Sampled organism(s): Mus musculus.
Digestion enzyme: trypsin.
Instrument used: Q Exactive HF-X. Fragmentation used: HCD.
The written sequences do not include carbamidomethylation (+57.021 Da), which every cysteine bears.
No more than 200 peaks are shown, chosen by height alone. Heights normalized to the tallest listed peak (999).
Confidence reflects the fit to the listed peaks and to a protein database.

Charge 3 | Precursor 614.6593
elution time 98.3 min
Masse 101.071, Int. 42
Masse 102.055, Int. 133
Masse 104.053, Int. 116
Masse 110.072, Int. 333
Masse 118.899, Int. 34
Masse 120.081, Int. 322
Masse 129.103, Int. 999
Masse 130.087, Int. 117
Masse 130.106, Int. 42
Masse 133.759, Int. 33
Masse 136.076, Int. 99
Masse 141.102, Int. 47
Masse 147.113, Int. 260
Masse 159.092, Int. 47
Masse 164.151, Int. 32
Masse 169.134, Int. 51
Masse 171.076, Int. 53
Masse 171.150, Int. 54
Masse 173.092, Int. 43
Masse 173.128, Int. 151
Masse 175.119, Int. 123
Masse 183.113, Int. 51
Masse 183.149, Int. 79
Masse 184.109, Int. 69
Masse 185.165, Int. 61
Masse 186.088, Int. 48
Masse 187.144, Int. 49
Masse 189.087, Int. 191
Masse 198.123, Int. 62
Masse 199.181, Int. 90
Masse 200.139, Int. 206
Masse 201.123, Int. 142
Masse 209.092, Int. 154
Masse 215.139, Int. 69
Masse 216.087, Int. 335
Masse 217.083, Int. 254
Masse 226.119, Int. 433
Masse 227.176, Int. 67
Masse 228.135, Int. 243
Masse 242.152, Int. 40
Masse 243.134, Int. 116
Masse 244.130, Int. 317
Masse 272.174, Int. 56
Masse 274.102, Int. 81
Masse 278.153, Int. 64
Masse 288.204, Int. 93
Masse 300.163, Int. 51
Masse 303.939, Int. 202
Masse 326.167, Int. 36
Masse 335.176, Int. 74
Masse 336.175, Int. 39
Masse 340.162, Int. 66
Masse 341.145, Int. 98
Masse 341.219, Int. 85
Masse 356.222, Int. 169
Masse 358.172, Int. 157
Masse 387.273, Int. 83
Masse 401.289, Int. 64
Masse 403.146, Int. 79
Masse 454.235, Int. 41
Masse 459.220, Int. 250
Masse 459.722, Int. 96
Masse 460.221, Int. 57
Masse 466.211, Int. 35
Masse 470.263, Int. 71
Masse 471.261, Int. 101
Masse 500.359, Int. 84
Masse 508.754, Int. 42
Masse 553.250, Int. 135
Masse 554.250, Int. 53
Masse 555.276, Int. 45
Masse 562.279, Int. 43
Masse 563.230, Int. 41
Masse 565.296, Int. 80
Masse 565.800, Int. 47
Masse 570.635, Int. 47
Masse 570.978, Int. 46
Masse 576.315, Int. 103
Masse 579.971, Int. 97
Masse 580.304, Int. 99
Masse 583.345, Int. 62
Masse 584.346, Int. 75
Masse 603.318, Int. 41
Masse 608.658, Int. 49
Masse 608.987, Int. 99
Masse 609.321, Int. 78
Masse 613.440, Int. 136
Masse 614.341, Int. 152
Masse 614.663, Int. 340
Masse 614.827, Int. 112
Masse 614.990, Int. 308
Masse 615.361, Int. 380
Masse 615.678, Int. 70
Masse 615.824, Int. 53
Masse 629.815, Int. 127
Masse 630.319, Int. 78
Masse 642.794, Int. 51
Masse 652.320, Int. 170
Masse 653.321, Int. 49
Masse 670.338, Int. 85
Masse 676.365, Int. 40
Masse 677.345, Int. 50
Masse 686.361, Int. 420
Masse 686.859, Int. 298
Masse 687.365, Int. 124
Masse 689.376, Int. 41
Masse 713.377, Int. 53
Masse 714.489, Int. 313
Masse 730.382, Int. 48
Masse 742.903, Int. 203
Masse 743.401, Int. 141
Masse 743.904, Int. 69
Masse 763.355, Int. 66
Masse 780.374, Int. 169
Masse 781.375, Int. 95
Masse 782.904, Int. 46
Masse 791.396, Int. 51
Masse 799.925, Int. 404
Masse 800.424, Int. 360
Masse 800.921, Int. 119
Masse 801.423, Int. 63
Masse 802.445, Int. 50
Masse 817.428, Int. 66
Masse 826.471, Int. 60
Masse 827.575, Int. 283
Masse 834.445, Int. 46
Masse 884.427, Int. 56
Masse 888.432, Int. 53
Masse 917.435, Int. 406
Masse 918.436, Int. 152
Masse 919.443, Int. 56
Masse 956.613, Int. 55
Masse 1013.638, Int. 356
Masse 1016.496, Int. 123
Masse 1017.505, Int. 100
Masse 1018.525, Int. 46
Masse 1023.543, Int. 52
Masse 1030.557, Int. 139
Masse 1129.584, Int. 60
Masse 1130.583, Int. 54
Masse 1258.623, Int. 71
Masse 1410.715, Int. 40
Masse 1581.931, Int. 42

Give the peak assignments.
147.113 y1 +K, 278.153 y2 +M, 335.176 y3 +G, 466.211 y4 +M, 553.250 y5 +S, 652.320 y6 +V, 780.374 y7 +Q, 917.435 y8 +H, 459.220 y8^2+, 1016.496 y9 +V, 508.754 y9^2+, 1129.584 y10 +L, 565.296 y10^2+, 1258.623 y11 +E, 629.815 y11^2+, 686.361 y12^2+ +I, 742.903 y13^2+ +I, 799.925 y14^2+ +N, 576.315 y15^3+ +K, 244.130 b2 +DK, 358.172 b3 +N, 471.261 b4 +I, 584.346 b5 +I, 713.377 b6 +E, 826.471 b7 +L, 782.904 b14^2+, 129.103 y1-H2O, 130.087 y1-NH3, 763.355 y7-NH3, 677.345 y12-H2O^2+, 791.396 y14-NH3^2+, 226.119 b2-H2O, 340.162 b3-H2O, 341.145 b3-NH3, 171.076 b3-NH3^2+, 454.235 b4-NH3, 608.658 prec-H2O^3+, 608.987 prec-NH3^3+, 614.663 prec^3+, 199.181 int. II-CO, 200.139 int. NI-CO, 215.139 int. IE-CO, 227.176 int. II, 228.135 int. NI, 243.134 int. IE, 341.219 int. NII, 356.222 int. IIE, 470.263 int. NIIE, 101.071 Q immonium, 102.055 E immonium, 104.053 M immonium, 110.072 H immonium, 130.106 y1-H2O iso1, 336.175 y3 iso1, 459.722 y8^2+ iso1, 460.221 y8^2+ iso2, 554.250 y5 iso1, 565.800 y10^2+ iso1, 609.321 prec-NH3^3+ iso1, 630.319 y11^2+ iso1, 653.321 y6 iso1, 686.859 y12^2+ iso1, 687.365 y12^2+ iso2, 743.401 y13^2+ iso1, 743.904 y13^2+ iso2, 781.375 y7 iso1, 800.424 y14^2+ iso1, 800.921 y14^2+ iso2, 801.423 y14^2+ iso3, 918.436 y8 iso1, 919.443 y8 iso2, 1017.505 y9 iso1, 1130.583 y10 iso1

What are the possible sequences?
DKNIIELVHQVSMGMK (0.99)
Likely also present: SEGELTLLVLR (2+), giving 175.119 y1, 217.083 b2, 274.102 b3, 288.204 y2, 387.273 y3, 403.146 b4, 500.359 y4, 613.440 y5, 714.489 y6, 827.575 y7, 956.613 y8, 1013.638 y9